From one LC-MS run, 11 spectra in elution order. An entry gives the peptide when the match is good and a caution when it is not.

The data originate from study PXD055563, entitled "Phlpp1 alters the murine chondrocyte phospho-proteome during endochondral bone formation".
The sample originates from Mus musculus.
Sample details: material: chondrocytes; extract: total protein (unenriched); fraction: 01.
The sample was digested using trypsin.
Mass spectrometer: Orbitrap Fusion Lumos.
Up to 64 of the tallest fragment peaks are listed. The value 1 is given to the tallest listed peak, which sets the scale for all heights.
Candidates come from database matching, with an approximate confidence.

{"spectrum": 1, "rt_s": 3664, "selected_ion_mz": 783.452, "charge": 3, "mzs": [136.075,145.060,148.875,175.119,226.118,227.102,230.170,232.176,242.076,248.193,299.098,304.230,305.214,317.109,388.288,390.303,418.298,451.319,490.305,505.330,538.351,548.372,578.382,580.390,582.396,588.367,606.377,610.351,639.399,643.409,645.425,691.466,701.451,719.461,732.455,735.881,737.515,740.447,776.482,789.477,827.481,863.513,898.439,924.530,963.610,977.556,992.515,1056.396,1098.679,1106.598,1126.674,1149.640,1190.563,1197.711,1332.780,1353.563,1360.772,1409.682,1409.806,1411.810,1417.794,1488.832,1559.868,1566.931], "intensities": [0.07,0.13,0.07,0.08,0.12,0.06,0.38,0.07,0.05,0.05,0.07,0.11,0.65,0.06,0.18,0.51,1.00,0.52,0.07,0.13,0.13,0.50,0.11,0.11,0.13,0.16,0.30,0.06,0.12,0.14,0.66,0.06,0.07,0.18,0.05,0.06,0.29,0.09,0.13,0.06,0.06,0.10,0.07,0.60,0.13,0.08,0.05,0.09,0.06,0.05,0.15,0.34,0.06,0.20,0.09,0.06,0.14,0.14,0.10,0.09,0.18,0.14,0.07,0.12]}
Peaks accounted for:
y1	451.319
y2	548.372
y3	645.425
y4	732.455
y5	789.477
b1	737.515
b3	963.610
b4	1126.674
b5	1197.711
b6	1360.772
b7	1417.794
b8	1488.832
b9	1559.868
a4	1098.679
a6	1332.780
imm Y	136.075
tag ion	305.214
Interpretation: (+304.21)-K(+304.21)PEYAYGAAGSPPK(+304.21), probability 0.99
Formula: C90[13C]21H173N19[15N]6O29
Share of listed intensity explained: 36%
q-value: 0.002
Species: Mus musculus
Measured neutral mass: 2347.334 Da
Specificity: one end was not made by the enzyme

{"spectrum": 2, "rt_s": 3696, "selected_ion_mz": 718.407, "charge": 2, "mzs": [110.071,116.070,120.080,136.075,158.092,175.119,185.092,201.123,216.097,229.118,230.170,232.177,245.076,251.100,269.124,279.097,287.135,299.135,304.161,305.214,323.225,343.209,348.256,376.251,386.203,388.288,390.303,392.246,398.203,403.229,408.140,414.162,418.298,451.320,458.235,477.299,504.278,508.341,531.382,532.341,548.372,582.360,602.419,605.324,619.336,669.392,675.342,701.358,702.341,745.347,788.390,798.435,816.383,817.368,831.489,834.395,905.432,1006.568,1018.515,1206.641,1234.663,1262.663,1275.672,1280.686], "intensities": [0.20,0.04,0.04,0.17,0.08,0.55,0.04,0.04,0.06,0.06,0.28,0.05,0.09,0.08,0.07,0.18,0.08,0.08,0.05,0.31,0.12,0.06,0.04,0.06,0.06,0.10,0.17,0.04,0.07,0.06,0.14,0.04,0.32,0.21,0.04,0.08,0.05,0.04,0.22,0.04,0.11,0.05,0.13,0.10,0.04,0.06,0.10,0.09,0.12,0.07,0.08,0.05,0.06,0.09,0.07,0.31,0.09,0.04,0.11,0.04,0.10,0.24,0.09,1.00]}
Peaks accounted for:
y1	175.119
y2	304.161
y3	403.229
y4	504.278
y5	605.324
y7	834.395
y8	905.432
y9	1018.515
b1	418.298
b2	531.382
b3	602.419
b5	831.489
y1-NH3	158.092
y2-NH3	287.135
y3-NH3	386.203
y6-H2O	701.358
y6-NH3	702.341
y7-H2O	816.383
y7-NH3	817.368
a1	390.303
tag ion	305.214
Interpretation: (+304.21)-LIAN(+0.98)NTTVER, probability 0.75; or (+304.21)-LIANN(+0.98)TTVER, probability 0.25
Species: Mus musculus
Measured neutral mass: 1434.799 Da

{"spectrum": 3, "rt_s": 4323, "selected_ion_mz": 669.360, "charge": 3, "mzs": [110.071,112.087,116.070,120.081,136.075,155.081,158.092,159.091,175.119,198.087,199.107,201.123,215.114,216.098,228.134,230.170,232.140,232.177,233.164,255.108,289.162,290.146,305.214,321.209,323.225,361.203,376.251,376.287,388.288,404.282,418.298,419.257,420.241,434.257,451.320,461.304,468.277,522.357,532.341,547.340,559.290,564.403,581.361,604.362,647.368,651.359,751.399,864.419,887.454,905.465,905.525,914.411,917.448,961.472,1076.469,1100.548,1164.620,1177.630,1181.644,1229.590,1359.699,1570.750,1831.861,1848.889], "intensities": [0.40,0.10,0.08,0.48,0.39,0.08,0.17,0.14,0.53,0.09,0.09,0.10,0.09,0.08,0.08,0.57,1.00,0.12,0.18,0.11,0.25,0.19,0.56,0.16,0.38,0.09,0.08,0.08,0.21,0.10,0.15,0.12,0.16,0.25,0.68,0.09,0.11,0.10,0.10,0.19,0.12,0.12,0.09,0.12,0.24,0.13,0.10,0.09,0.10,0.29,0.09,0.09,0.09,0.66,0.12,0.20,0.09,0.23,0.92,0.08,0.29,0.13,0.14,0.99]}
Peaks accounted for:
y1	175.119
y2	289.162
y7	864.419
y8	961.472
y9^2+	559.290
y11	1359.699
b1	419.257
b2	532.341
b3	647.368
y1-NH3	158.092
y9-NH3	1100.548
y10-NH3	1229.590
imm R-NH3	112.087
imm Y	136.075
tag ion	305.214
Interpretation: (+304.21)-NLDIERPTYTN(-17.03)LNR, probability 0.45; or (+304.21)-NLDIERPTYTNLN(-17.03)R, probability 0.30; or anything else, probability 0.25
Measured neutral mass: 2005.058 Da

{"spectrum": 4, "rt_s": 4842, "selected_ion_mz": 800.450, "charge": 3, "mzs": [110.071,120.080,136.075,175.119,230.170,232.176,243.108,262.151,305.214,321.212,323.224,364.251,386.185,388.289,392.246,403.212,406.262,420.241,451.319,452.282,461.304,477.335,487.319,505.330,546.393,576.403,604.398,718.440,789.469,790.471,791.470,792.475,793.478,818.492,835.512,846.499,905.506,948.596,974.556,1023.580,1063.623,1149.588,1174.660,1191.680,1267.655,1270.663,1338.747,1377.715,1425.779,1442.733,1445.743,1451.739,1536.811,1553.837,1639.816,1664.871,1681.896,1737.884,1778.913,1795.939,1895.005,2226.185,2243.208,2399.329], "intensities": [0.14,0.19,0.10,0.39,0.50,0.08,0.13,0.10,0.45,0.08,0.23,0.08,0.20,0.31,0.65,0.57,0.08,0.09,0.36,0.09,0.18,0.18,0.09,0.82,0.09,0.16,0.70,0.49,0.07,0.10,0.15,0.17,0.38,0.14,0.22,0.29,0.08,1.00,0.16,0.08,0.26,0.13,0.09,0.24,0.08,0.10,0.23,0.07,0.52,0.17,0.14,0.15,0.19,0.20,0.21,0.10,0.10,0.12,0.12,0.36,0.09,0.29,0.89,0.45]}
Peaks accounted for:
y1	175.119
y3	403.212
y4	835.512
y5	948.596
y6	1063.623
y7	1191.680
y8	1338.747
y9	1425.779
y10	1553.837
y11	1681.896
y12	1795.939
y13	1895.005
b1	392.246
b2	505.330
b3	604.398
b4	718.440
b5	846.499
b6	974.556
b10	1451.739
y3-NH3	386.185
y4-NH3	818.492
y7-NH3	1174.660
y10-NH3	1536.811
y11-NH3	1664.871
y12-NH3	1778.913
b2-H2O	487.319
a1	364.251
a2	477.335
a3	576.403
p	2399.329
NQ internal	243.108
IK(+304.21) internal	546.393
imm F	120.080
tag ion	305.214
Interpretation: (+304.21)-SLVNQQSFQDIK(+304.21)PMR, probability 0.99
Formula: C93[13C]14H177N25[15N]4O30S
Share of listed intensity explained: 65%
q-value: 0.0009
Measured neutral mass: 2398.328 Da
Specificity: one end was not made by the enzyme

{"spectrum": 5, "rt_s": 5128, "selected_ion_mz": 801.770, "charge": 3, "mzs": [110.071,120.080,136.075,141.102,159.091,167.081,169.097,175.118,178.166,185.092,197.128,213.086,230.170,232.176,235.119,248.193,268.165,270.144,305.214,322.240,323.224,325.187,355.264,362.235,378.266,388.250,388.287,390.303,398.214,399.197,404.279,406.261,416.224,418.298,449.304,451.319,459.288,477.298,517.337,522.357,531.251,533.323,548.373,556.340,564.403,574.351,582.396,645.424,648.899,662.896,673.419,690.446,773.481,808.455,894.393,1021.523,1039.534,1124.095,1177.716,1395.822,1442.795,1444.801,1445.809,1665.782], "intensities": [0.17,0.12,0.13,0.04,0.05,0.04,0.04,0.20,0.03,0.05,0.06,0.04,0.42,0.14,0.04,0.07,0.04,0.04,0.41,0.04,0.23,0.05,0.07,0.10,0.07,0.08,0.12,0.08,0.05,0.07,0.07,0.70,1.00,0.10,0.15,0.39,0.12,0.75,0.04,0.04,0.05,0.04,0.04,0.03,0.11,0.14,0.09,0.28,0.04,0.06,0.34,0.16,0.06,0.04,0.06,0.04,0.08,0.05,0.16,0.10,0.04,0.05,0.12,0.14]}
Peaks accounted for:
y1	175.118
y4	416.224
y5	531.251
y8	894.393
y16	1665.782
b4^2+	517.337
b6	1177.716
b7^2+	662.896
b8	1395.822
y4-H2O	398.214
y4-NH3	399.197
imm F	120.080
tag ion	305.214
Interpretation: (+304.21)-K(+304.21)PAQSGFALFTDDPSGR with an M+1 precursor, probability 0.99
Formula: C95[13C]14H170N24[15N]4O32
Share of listed intensity explained: 28%
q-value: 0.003
Species: Mus musculus
Measured neutral mass: 2402.288 Da (M+1 peak)

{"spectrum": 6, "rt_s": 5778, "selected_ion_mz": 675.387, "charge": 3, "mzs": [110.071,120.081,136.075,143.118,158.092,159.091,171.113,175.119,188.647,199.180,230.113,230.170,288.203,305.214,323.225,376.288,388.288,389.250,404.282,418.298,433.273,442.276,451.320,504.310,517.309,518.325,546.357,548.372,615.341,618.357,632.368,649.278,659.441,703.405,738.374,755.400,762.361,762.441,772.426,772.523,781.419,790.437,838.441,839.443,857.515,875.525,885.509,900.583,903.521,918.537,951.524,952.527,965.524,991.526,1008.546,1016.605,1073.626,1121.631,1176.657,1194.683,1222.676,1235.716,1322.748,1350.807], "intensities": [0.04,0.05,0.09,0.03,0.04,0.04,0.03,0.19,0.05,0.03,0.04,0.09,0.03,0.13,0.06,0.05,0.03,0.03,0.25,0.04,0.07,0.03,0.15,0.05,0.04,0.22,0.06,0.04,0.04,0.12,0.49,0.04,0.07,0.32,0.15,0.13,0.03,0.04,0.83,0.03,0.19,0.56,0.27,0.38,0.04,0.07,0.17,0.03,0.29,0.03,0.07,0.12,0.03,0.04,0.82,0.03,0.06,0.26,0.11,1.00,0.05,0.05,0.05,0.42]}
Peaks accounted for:
y1	175.119
y2	288.203
y3	389.250
y4	517.309
y5	618.357
y6	781.419
y7	838.441
y8	951.524
y9	1008.546
y10	1121.631
b1	404.282
b2	518.325
b3	632.368
b4	703.405
b5	790.437
b6	903.521
b7	1016.605
b8	1073.626
y1-NH3	158.092
y9-NH3	991.526
b3-NH3	615.341
b5-H2O	772.426
b6-H2O	885.509
a1	376.288
a5	762.441
a6	875.525
IG-CO internal	143.118
IG internal	171.113
TQ internal	230.113
imm Y	136.075
tag ion	305.214
Interpretation: (+304.21)-VNNASLIGLGYTQTLR, probability 0.99
Formula: C83[13C]7H151N23[15N]2O27
Share of listed intensity explained: 62%
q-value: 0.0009
Species: Mus musculus
Measured neutral mass: 2023.139 Da

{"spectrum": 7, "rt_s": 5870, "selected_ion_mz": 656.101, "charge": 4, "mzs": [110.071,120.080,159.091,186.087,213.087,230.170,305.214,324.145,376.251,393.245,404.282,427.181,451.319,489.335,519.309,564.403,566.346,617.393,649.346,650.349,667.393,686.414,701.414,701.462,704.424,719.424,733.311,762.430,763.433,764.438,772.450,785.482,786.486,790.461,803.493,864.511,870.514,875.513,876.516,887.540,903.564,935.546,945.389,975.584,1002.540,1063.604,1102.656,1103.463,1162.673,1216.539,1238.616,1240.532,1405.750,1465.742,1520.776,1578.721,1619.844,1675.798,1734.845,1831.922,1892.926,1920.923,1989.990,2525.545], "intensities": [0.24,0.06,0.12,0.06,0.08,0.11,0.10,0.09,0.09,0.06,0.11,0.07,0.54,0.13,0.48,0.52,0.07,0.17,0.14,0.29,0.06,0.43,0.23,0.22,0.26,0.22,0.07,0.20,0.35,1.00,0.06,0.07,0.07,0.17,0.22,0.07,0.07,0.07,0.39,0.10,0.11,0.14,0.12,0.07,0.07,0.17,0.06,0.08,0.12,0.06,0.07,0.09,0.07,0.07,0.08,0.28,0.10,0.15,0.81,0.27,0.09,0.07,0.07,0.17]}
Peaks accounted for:
y1	451.319
y2	564.403
y3	701.462
y4	887.540
y10	1520.776
y13	1831.922
y15	1989.990
b1	404.282
b2	519.309
b4	719.424
b5	790.461
b7	1002.540
b9	1238.616
b11	1465.742
b14	1734.845
b15	1920.923
y4-NH3	870.514
b4-H2O	701.414
b5-H2O	772.450
a15	1892.926
QG internal	186.087
PD internal	213.087
WH internal	324.145
imm H	110.071
imm W	159.091
tag ion	305.214
Interpretation: (+304.21)-VDISAPDVDVQGPDWHLK(+304.21) with a sodium ion in place of a proton (+21.982 Da) (unlocalised), probability 0.90
Species: Mus musculus
Measured neutral mass: 2620.375 Da

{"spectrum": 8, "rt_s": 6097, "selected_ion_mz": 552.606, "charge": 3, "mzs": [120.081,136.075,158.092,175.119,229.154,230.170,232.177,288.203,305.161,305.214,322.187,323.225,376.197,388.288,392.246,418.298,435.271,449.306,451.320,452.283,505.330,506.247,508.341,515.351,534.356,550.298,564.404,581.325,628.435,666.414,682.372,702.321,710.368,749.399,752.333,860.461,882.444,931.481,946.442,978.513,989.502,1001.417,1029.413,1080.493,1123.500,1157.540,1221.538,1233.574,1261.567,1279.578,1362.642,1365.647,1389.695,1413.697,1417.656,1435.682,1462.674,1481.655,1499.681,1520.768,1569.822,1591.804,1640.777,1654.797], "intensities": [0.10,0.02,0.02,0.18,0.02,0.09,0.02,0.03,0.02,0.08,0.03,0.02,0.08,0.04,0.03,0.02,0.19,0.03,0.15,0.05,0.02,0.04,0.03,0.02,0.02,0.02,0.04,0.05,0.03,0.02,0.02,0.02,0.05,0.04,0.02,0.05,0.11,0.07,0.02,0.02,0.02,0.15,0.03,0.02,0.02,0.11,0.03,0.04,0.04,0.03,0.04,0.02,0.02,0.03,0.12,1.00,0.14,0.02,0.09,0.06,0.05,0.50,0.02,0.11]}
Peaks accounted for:
y1	175.119
y2	322.187
y3	435.271
y7	946.442
b1	452.283
b2	581.325
b3	710.368
b7	1221.538
y1-NH3	158.092
y2-NH3	305.161
y7-CH4SO	882.444
b7-CH4SO	1157.540
a3	682.372
imm F	120.081
tag ion	305.214
Interpretation: (+304.21)-FEELNM(+15.99)DLFR, carrying a sodium ion in place of a proton (+21.982 Da) at an undetermined site, probability 0.90
Species: Mus musculus
Measured neutral mass: 1654.796 Da

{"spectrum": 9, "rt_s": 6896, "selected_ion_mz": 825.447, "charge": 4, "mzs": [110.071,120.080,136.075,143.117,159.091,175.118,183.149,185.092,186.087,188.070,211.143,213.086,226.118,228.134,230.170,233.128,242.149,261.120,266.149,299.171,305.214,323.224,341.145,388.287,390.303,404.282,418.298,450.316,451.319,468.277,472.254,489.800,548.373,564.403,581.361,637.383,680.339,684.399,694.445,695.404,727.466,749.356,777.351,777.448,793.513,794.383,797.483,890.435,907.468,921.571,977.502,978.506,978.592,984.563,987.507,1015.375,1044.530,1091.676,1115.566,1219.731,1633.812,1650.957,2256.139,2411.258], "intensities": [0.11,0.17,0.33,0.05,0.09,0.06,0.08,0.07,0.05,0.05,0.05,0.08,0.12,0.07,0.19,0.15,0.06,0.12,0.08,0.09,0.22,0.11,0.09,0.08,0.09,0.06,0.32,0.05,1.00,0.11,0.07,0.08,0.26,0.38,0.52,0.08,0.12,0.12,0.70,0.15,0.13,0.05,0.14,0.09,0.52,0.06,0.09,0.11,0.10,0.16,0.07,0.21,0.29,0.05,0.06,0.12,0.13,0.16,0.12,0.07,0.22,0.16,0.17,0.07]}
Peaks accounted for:
y1	451.319
y2	564.403
y3	727.466
b1	418.298
b2	581.361
b3	694.445
b4	793.513
b5	921.571
b6	978.592
b7	1091.676
b8	1219.731
a1	390.303
DP-CO internal	185.092
QG internal	186.087
DP internal	213.086
QP internal	226.118
VQ internal	228.134
LQ internal	242.149
QGL internal	299.171
PQD internal	341.145
imm Y	136.075
tag ion	305.214
Interpretation: (+304.21)-IYIVQGLQLQPQDNN(+0.98)GLC(+57.02)DPYIK(+304.21), probability 0.70; or (+304.21)-IYIVQGLQLQPQDN(+0.98)NGLC(+57.02)DPYIK(+304.21), probability 0.15; or anything else, probability 0.15
Measured neutral mass: 3297.759 Da

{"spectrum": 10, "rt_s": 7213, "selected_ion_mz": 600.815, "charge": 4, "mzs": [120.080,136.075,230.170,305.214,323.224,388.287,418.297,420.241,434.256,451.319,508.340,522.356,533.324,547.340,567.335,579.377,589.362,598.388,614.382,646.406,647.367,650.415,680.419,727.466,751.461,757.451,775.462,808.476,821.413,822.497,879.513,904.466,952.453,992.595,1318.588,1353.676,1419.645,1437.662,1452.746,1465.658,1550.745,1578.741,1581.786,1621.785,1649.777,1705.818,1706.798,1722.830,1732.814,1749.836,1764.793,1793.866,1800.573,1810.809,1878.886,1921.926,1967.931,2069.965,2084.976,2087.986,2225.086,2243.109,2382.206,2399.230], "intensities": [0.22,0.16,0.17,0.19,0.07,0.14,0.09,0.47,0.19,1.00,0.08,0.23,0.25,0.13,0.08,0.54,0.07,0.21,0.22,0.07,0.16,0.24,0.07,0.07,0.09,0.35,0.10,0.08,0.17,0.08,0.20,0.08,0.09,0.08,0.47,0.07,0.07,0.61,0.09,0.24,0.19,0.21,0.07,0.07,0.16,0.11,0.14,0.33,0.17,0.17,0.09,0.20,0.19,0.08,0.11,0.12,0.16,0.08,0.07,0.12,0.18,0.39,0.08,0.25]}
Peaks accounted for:
y1	451.319
y2	522.356
y3	579.377
y4	650.415
y5	751.461
y6	822.497
b1	420.241
b2	533.324
b3	647.367
b8	1318.588
b9	1465.658
b10	1578.741
b11	1649.777
b14	1878.886
b12-H2O	1732.814
a9	1437.662
a10	1550.745
a11	1621.785
imm F	120.080
imm Y	136.075
tag ion	305.214
Interpretation: (+304.21)-DINQEVYNFLATAGAK(+304.21) with a calcium ion in place of two protons (+37.947 Da); the site is not settled, probability 0.90
Species: Mus musculus
Measured neutral mass: 2399.231 Da

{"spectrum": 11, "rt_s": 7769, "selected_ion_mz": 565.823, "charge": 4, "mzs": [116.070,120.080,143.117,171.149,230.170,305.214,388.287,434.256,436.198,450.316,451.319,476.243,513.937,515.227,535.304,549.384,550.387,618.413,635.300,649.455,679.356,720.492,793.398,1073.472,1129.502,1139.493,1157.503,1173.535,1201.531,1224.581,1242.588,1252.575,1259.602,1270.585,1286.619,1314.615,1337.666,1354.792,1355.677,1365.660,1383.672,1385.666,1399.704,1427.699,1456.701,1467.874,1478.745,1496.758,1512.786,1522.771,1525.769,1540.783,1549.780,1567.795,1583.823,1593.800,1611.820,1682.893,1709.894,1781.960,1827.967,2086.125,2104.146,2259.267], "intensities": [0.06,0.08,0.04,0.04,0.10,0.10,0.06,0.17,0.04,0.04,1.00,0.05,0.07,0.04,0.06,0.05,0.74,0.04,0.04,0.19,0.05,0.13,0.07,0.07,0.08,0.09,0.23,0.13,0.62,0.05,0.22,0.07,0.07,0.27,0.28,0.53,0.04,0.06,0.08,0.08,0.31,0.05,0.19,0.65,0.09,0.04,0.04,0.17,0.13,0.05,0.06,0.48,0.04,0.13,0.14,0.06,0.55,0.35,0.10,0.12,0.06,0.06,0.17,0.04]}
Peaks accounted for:
y1	451.319
y2	550.387
y3	649.455
y4	720.492
y9	1354.792
y10	1467.874
b1	434.256
b2	535.304
b4	679.356
b5	793.398
b7	1073.472
b8	1201.531
b9	1314.615
b10	1427.699
b11	1540.783
b12	1611.820
b11-H2O	1522.771
b12-H2O	1593.800
a8	1173.535
a9	1286.619
a10	1399.704
a11	1512.786
a12	1583.823
tag ion	305.214
Interpretation: (+304.21)-ETSGNLEQLLLAVVK(+304.21) and a calcium ion in place of two protons (+37.947 Da), position not fixed by the fragments, probability 0.90
Species: Mus musculus
Measured neutral mass: 2259.263 Da